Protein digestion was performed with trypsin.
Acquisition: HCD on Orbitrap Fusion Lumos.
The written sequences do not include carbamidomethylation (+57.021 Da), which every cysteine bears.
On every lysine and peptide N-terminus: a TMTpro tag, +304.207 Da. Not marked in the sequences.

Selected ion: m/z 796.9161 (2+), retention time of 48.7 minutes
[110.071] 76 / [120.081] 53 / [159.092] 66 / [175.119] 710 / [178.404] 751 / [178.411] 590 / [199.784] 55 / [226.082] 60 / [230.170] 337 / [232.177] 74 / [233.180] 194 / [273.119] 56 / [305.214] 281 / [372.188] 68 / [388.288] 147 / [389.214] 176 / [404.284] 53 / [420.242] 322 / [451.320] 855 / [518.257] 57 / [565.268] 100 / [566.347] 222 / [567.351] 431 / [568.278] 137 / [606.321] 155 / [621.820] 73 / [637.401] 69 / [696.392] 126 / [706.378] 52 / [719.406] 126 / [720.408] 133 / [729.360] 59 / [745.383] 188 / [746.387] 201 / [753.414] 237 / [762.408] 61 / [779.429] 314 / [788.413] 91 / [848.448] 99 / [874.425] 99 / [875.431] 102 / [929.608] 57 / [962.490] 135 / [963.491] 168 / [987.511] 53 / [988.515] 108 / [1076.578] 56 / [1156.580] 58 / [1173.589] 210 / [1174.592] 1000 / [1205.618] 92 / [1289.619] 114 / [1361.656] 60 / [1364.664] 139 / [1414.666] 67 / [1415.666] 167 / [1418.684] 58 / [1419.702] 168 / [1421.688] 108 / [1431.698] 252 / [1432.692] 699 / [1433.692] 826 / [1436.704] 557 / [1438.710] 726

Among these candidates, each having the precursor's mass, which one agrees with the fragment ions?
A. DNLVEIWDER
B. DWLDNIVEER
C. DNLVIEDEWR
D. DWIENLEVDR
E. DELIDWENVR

DWIENLEVDR (D).

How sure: very strong, 99%
Ion assignments: {"159.09": "immonium W", "175.12": "y1", "273.12": "y2-NH3", "305.21": "cleaved tag", "372.19": "y3-NH3", "389.21": "y3", "420.24": "b1", "518.26": "y4", "606.32": "b2", "719.41": "b3", "745.38": "y6", "848.45": "b4", "874.43": "y7", "875.43": "y7 13C", "962.49": "b5", "987.51": "y8", "1173.59": "y9"}